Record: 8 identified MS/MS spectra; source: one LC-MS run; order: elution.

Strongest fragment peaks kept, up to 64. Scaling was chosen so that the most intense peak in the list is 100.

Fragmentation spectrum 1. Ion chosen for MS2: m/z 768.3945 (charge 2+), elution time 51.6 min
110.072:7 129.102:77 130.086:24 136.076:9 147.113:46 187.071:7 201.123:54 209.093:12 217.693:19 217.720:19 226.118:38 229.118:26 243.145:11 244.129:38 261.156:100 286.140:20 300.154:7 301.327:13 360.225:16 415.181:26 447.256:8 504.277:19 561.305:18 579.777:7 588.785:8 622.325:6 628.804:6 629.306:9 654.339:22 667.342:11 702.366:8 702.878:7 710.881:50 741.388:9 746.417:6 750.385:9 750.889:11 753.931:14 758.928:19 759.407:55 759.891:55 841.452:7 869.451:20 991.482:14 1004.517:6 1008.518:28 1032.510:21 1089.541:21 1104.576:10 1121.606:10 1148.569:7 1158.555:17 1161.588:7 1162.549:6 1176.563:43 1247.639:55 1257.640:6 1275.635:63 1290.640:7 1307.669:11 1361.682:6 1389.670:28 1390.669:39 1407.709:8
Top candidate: DLGEIGRGAYGSVNK
Assignment confidence: high
Not ruled out: none found
What each peak is:
147.113 → y1
261.156 → y2
360.225 → y3
447.256 → y4
504.277 → y5
667.342 → y6
1008.518 → y10
1121.606 → y11
561.305 → y11^2
1307.669 → y13
654.339 → y13^2
710.881 → y14^2
229.118 → b2
286.140 → b3
415.181 → b4
741.388 → b7
869.451 → b9
1032.510 → b10
1089.541 → b11
1176.563 → b12
588.785 → b12^2
1275.635 → b13
1389.670 → b14
129.102 → y1-H2O
130.086 → y1-NH3
243.145 → y2-H2O
244.129 → y2-NH3
1104.576 → y11-NH3
1290.640 → y13-NH3
702.366 → y14-NH3^2
1158.555 → b12-H2O
579.777 → b12-H2O^2
201.123 → a2
841.452 → a9
1004.517 → a10
1148.569 → a12
1247.639 → a13
1361.682 → a14
187.071 → internal GE
300.154 → internal LGE
136.076 → Imm-Y
1390.669 → b14 iso1

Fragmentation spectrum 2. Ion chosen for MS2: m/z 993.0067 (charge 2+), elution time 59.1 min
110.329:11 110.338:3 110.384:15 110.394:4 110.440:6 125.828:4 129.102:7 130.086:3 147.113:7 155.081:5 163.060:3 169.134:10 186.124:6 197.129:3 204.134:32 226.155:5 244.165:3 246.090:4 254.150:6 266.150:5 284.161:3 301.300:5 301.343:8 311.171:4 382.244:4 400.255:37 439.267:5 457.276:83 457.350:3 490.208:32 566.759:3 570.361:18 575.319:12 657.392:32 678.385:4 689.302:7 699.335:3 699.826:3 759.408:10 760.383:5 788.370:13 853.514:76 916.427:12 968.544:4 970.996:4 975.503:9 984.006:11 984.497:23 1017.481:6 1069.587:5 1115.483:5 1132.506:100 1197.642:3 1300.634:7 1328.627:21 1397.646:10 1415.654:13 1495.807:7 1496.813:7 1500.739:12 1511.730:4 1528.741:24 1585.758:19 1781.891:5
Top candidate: RMSDAQVQTDPVSIGPVGK
Assignment confidence: high
Not ruled out: none found
What each peak is:
147.113 → y1
204.134 → y2
400.255 → y4
457.276 → y5
570.361 → y6
657.392 → y7
853.514 → y9
968.544 → y10
1069.587 → y11
1197.642 → y12
1495.807 → y15
490.208 → b4
689.302 → b6
788.370 → b7
916.427 → b8
1017.481 → b9
1132.506 → b10
566.759 → b10^2
1328.627 → b12
1415.654 → b13
1528.741 → b14
1585.758 → b15
1781.891 → b17
129.102 → y1-H2O
130.086 → y1-NH3
186.124 → y2-H2O
382.244 → y4-H2O
1115.483 → b10-NH3
1397.646 → b13-H2O
699.826 → b13-NH3^2
1300.634 → a12
1500.739 → a14
984.006 → prec-H2O^2
984.497 → prec-NH3^2
155.081 → internal GP
169.134 → internal PV-CO
197.129 → internal PV
254.150 → internal GPV
266.150 → internal PVS-H2O
284.161 → internal PVS
311.171 → internal GPVG
1496.813 → y15 iso1

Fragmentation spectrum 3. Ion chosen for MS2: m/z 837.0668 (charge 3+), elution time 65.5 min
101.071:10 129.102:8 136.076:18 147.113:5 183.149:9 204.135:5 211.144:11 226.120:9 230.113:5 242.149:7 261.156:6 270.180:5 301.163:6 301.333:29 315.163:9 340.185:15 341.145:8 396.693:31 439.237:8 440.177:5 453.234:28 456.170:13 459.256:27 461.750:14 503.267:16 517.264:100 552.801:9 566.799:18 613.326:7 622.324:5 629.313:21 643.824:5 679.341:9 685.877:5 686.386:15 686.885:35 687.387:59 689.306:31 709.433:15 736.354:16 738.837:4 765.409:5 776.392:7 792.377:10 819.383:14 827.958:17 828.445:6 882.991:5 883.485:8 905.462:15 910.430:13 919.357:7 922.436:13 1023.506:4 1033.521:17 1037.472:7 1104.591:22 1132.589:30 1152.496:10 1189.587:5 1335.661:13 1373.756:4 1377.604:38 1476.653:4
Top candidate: ARTYHYLQVPQDDWGGYPTGGK
Assignment confidence: high
Not ruled out: none found
What each peak is:
147.113 → y1
204.135 → y2
261.156 → y3
459.256 → y5
622.324 → y6
679.341 → y7
922.436 → y9
1037.472 → y10
1152.496 → y11
1377.604 → y13
689.306 → y13^2
738.837 → y14^2
629.313 → b5
315.163 → b5^2
792.377 → b6
396.693 → b6^2
905.462 → b7
453.234 → b7^2
1033.521 → b8
517.264 → b8^2
1132.589 → b9
566.799 → b9^2
129.102 → y1-H2O
1104.591 → a9
226.120 → internal PQ
242.149 → internal LQ
341.145 → internal PQD
456.170 → internal PQDD
101.071 → Imm-Q
136.076 → Imm-Y

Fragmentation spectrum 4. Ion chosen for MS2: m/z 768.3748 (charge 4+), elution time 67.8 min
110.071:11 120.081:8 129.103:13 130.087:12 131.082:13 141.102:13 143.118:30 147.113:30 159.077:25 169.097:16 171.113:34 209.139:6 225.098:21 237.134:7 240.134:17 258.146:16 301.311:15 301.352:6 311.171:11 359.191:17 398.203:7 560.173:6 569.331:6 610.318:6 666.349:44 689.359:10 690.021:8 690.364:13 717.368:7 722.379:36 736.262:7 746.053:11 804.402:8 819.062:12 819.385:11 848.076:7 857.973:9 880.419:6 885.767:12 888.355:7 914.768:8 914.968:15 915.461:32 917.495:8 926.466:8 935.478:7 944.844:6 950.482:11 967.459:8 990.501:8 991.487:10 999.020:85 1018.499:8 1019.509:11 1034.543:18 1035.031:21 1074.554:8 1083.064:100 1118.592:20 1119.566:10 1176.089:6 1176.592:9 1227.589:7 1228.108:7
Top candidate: VASASGGSCDAPAPAPFNHRPGRPYCPFIK
Assignment confidence: fairly high
Not ruled out: none found
What each peak is:
147.113 → y1
914.968 → y15^2
610.318 → y15^3
950.482 → y16^2
999.020 → y17^2
666.349 → y17^3
1034.543 → y18^2
690.021 → y18^3
1083.064 → y19^2
722.379 → y19^3
1118.592 → y20^2
746.053 → y20^3
1176.089 → y21^2
1227.589 → y22^2
885.767 → y25^3
914.768 → y26^3
967.459 → y28^3
171.113 → b2
258.146 → b3
129.103 → y1-H2O
130.087 → y1-NH3
990.501 → y17-NH3^2
1074.554 → y19-NH3^2
240.134 → b3-H2O
311.171 → b4-H2O
398.203 → b5-H2O
888.355 → b11-H2O
143.118 → a2
131.082 → internal AS-CO
141.102 → internal AP-CO
159.077 → internal AS
169.097 → internal AP
110.071 → Imm-H
120.081 → Imm-F
1176.592 → y21^2 iso1

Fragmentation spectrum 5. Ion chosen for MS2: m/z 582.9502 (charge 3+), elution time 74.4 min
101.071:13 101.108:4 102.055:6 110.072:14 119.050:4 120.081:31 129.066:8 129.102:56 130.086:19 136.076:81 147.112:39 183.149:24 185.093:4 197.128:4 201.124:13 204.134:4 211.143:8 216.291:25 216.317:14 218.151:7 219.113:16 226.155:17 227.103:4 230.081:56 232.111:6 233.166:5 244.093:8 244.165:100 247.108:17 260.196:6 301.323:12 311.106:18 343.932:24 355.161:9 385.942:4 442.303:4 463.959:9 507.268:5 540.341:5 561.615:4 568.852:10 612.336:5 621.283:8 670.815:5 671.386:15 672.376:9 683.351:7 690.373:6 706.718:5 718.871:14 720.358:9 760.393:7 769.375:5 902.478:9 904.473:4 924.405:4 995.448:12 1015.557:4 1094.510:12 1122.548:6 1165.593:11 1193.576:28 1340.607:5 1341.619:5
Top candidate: YM(ox)ACCLLYRGDVVPK
Assignment confidence: fairly high
Not ruled out: none found
What each peak is:
147.112 → y1
244.165 → y2
442.303 → y4
683.351 → y12^2
718.871 → y13^2
311.106 → b2
129.102 → y1-H2O
130.086 → y1-NH3
226.155 → y2-H2O
247.108 → b2-CH4SO
1340.607 → b12-CH4SO
561.615 → prec-CH4SO^3
101.108 → Imm-K
136.076 → Imm-Y
1341.619 → b12-CH4SO iso1

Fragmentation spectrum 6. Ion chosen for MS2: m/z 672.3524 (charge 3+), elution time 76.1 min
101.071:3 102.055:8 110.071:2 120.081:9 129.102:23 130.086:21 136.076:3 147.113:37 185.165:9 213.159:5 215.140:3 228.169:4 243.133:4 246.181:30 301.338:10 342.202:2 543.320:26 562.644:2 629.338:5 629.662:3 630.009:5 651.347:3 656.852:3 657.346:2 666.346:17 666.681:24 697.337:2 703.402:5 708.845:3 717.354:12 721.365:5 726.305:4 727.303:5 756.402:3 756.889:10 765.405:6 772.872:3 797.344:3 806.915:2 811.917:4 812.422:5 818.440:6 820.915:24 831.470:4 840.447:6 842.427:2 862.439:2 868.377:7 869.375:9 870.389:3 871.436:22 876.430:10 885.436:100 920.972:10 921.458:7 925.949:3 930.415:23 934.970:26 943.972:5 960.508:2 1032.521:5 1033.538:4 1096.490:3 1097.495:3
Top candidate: EAEREVTDLLREAQEVK
Assignment confidence: high
Not ruled out: none found
What each peak is:
147.113 → y1
246.181 → y2
543.320 → y9^2
765.405 → y13^2
562.644 → y14^3
629.338 → y16^3
930.415 → b8
656.852 → b11^2
721.365 → b12^2
756.889 → b13^2
820.915 → b14^2
885.436 → b15^2
934.970 → b16^2
129.102 → y1-H2O
130.086 → y1-NH3
228.169 → y2-H2O
842.427 → y7-NH3
756.402 → y13-H2O^2
811.917 → b14-H2O^2
876.430 → b15-H2O^2
102.055 → a1
666.346 → prec-H2O^3
666.681 → prec-NH3^3
342.202 → internal DLL
101.071 → Imm-Q
812.422 → b14-H2O^2 iso1
Likely interfering peptide: RGFFCDAALDVDGETLRK [z=3] - b6 726.305, b7 797.344, y7 818.440, b8 868.377, b10 1096.490

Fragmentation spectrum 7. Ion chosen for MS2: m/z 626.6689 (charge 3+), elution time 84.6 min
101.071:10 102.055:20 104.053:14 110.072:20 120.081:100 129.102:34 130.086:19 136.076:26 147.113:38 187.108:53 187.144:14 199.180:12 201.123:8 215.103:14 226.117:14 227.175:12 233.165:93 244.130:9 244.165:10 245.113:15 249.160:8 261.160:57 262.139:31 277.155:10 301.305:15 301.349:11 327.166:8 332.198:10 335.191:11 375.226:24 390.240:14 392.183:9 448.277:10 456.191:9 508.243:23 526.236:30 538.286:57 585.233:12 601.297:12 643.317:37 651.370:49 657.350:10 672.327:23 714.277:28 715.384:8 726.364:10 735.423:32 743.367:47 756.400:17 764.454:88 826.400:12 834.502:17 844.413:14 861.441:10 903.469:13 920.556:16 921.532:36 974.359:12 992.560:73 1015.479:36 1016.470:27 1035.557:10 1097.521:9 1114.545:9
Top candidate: DVTREAATNGVLLYLDK
Assignment confidence: high
Not ruled out: none found
What each peak is:
147.113 → y1
262.139 → y2
375.226 → y3
538.286 → y4
651.370 → y5
764.454 → y6
215.103 → b2
601.297 → b5
672.327 → b6
743.367 → b7
844.413 → b8
1015.479 → b10
508.243 → b10^2
1114.545 → b11
129.102 → y1-H2O
130.086 → y1-NH3
244.130 → y2-H2O
245.113 → y2-NH3
826.400 → b8-H2O
1097.521 → b11-NH3
187.108 → a2
199.180 → internal LL-CO
201.123 → internal VT
227.175 → internal LL
249.160 → internal LY-CO
277.155 → internal LY
390.240 → internal LLY
392.183 → internal YLD
102.055 → Imm-E
136.076 → Imm-Y

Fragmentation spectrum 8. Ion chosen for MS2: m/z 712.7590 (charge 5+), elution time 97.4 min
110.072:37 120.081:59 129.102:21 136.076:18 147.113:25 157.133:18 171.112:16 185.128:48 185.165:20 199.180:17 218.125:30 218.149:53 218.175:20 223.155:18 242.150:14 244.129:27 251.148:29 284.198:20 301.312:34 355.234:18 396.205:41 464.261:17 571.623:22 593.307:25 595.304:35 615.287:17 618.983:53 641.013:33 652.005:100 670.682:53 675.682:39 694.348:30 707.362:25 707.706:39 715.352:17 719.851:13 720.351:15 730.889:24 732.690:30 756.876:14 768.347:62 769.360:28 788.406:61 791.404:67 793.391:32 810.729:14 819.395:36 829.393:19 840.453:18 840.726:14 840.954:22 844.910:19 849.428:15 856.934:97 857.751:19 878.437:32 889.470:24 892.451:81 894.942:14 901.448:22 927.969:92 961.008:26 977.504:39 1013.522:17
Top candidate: HLSDSLDPPHEPLFAGPDRNPYLLSPTEAFAR
Assignment confidence: fairly high
Not ruled out: none found
What each peak is:
464.261 → y4
593.307 → y5
694.348 → y6
791.404 → y7
396.205 → y7^2
878.437 → y8
251.148 → b2
768.347 → b7
719.851 → b13^2
793.391 → b14^2
732.690 → b20^3
819.395 → b22^3
730.889 → y13-H2O^2
223.155 → a2
110.072 → Imm-H
120.081 → Imm-F
136.076 → Imm-Y
720.351 → b13^2 iso1

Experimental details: The sample was taken from Mus musculus. Sample conditions: strain: C57BL/10J; extract: SDS lysate, MED FASP LysC and trypsin digest. The proteins were cleaved with trypsin. Fragmentation by HCD; spectra measured on Q Exactive HF.